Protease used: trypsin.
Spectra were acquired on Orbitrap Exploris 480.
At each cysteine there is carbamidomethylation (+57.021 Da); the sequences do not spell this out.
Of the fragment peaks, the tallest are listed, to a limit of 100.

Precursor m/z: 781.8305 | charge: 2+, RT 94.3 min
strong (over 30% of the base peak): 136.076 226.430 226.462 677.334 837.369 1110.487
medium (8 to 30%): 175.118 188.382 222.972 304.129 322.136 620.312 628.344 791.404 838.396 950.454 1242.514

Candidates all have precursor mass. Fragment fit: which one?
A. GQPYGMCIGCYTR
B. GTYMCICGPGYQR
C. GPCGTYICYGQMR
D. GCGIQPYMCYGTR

Candidate B.

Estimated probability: 99%
Ions assigned:
* 136.08 = imm(Y)
* 175.12 = y1
* 304.13 = b3-H2O
* 322.14 = b3
* 620.31 = y5
* 677.33 = y6
* 837.37 = y7
* 950.45 = y8
* 1110.49 = y9